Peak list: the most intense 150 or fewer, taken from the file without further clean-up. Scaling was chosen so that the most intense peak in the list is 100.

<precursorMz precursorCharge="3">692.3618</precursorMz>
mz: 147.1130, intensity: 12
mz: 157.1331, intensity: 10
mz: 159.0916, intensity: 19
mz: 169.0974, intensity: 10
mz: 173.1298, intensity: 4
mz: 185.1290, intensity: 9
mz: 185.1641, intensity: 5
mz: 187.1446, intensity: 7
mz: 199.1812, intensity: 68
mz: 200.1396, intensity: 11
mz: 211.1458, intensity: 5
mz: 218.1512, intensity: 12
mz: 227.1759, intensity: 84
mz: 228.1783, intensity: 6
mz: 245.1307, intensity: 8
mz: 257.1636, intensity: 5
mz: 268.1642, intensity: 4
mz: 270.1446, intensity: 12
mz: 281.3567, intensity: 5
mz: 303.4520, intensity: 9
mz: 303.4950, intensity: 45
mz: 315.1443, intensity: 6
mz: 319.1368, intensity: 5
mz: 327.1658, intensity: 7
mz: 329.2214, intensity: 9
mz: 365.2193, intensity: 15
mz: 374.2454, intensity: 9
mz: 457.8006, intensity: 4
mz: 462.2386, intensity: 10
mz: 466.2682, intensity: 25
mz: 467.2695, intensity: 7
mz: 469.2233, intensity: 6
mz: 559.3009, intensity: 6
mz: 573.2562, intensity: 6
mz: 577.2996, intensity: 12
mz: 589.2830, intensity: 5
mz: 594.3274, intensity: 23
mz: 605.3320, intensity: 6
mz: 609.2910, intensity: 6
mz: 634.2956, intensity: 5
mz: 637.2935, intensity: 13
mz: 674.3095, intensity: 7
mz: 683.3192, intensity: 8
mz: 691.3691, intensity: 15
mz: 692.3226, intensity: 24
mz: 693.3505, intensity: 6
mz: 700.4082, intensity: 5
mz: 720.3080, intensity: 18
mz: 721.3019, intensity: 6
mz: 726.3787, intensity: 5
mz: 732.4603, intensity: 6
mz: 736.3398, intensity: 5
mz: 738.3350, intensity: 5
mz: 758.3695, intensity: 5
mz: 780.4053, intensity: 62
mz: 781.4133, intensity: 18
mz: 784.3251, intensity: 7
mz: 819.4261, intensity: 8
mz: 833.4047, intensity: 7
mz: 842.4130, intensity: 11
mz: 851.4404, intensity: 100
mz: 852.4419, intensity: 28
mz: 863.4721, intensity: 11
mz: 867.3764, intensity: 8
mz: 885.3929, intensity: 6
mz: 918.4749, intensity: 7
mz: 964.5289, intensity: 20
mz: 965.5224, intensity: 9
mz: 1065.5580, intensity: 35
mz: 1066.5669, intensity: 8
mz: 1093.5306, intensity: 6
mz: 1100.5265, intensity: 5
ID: ILFPATGYM[Oxidation]TLAWQTFAK
P(correct): 99%
Elemental formula: C100H147N21O25S
Share of listed intensity explained: 62%
Backbone bonds with an ion: 12 of 17
Neutral mass: 2074.064 Da
Order taken from the database: P4-G7, M9-T10
Ion assignments: 147.1130 -> y1+, 157.1331 -> int LA-CO, 159.0916 -> imm W, 169.0974 -> int PA, 185.1290 -> int LA, 199.1812 -> a2+, 200.1396 -> y2-H2O+, 218.1512 -> y2+, 227.1759 -> b2+, 228.1783 -> b2+ 13C, 245.1307 -> int FP, 270.1446 -> int PAT, 315.1443 -> int WQ, 327.1658 -> int PATG, 365.2193 -> y3+, 374.2454 -> b3+, 466.2682 -> y4+, 467.2695 -> y4+ 13C, 577.2996 -> y5-NH3+, 594.3274 -> y5+, 700.4082 -> b7+, 758.3695 -> y13-H2O++, 780.4053 -> y6+, 781.4133 -> y6+ 13C, 842.4130 -> y15-H2O++, 851.4404 -> y7+, 852.4419 -> y7+ 13C, 863.4721 -> b8+, 964.5289 -> y8+, 1093.5306 -> b10-H2O+

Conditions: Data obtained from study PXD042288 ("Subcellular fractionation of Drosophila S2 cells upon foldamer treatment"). The biological material was derived from Drosophila melanogaster. Sample details: material: cultured cells; medium: Schneider's Drosophila medium; time: 48 h. Protein digestion was performed with trypsin. Instrument used: Q Exactive HF. Fragmentation used: HCD.